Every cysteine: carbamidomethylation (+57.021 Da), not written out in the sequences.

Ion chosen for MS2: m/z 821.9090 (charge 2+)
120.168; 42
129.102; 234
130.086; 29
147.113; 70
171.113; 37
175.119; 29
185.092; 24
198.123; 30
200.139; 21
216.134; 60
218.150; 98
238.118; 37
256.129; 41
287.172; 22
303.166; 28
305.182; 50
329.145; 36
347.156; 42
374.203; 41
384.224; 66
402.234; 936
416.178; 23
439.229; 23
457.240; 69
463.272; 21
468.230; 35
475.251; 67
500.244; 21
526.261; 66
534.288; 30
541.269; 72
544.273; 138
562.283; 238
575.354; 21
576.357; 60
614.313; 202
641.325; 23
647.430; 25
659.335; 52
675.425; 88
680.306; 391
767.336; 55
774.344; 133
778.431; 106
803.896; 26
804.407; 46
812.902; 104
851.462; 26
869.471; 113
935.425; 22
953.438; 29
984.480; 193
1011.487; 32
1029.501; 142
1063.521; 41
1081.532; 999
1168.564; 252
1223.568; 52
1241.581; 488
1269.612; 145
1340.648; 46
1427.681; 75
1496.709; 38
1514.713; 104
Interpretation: KSSATSPPICPDPSAK
ID confidence: very strong
Mods: only the fixed ones
Chemical formula: C69H115N19O25S
Calculated monoisotopic mass: 1641.8032 Da
Error: +0.1 ppm
Backbone bonds with an ion: 13 of 15
From protein: Nascent polypeptide-associated complex subunit alpha, muscle-specific form (NACA, E9PAV3)
Precursor neutral mass: 1641.803 Da
Order not fixed by the main ion series: P8-I9, P11-D12
Peak assignments: y1 +K = 147.113, y2 +A = 218.150, y3 +S = 305.182, y4 +P = 402.234, y6 +PD = 614.313, y7 +C = 774.344, y9 +PI = 984.480, y10 +P = 1081.532, y10++ = 541.269, y11 +S = 1168.564, y12 +T = 1269.612, y13 +A = 1340.648, y14 +S = 1427.681, y15 +S = 1514.713, b2 +KS = 216.134, b3 +S = 303.166, b4 +A = 374.203, b5 +T = 475.251, b6 +S = 562.283, b7 +P = 659.335, b9 +PI = 869.471, b10 +C = 1029.501, b12 +PD = 1241.581, b15 +PSA = 1496.709, y1-H2O = 129.102, y1-NH3 = 130.086, y2-H2O = 200.139, y3-H2O = 287.172, y4-H2O = 384.224, y10-H2O = 1063.521, b2-H2O = 198.123, b5-H2O = 457.240, b6-H2O = 544.273, b7-H2O = 641.325, b9-H2O = 851.462, b10-H2O = 1011.487, b12-H2O = 1223.568, a6 = 534.288, prec-H2O++ = 812.902, int(SP) = 185.092, int(PSA-H2O) = 238.118, int(PSA) = 256.129, int(SSAT) = 347.156, int(PPIC) = 468.230, int(PPICPD) = 680.306

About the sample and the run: The sample was sourced from Homo sapiens. Sample details: material: right atrium biopsy; clinical group: mitral valve regurgitation; fraction: 10. Digestion was done with trypsin. The measurements used Q Exactive as the mass spectrometer and HCD for fragmentation.